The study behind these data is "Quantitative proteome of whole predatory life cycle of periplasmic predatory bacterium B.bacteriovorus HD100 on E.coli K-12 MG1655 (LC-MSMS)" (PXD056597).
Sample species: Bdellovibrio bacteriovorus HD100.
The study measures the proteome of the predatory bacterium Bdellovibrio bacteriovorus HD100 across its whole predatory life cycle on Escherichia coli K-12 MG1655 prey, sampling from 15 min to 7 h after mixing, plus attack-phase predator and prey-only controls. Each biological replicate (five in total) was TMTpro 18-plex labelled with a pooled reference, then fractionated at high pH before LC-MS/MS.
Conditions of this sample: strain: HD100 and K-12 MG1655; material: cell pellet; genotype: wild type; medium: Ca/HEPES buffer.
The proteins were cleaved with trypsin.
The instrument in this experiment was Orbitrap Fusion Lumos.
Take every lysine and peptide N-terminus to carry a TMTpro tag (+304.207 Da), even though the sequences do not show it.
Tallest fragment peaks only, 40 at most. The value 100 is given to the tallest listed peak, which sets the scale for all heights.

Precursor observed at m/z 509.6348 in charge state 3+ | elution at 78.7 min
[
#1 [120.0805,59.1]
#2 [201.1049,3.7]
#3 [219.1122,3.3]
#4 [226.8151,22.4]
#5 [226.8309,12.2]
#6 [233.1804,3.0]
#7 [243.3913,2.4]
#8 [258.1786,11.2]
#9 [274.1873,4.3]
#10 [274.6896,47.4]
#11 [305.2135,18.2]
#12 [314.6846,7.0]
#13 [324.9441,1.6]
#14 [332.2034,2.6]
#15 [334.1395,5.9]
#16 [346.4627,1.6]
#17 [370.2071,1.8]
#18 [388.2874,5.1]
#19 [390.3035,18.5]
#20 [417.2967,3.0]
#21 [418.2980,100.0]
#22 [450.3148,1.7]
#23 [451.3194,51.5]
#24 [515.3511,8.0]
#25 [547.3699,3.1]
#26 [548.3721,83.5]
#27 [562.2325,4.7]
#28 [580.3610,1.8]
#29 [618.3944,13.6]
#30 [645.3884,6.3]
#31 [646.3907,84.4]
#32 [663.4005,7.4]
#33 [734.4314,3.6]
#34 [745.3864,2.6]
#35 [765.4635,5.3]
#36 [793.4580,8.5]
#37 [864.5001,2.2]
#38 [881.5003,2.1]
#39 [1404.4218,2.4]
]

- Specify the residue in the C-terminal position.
  Lysine, i.e. K.

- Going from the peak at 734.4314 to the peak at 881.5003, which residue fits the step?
  The distance between the peaks is 147.0689, which fits the residue mass of phenylalanine (F), 147.0684.

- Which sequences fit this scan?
  * IPMFADPK, almost certain

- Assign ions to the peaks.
  418.2980: b1
646.3907: b3
548.3721: y2
120.0805: Imm-F
451.3194: y1
274.6896: y2++
390.3035: a1
305.2135: cleaved tag
618.3944: a3
793.4580: b4
515.3511: b2
663.4005: y3
645.3884: y3-H2O
334.1395: int. FAD
765.4635: a4
562.2325: int. PMFAD
734.4314: y4
219.1122: int. FA
332.2034: y3++
864.5001: b5
881.5003: y5

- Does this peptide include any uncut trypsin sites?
  No missed cleavages.

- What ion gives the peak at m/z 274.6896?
  mz=274.6896; ion=y2++; description=the last 2 residues (PK), charge 2+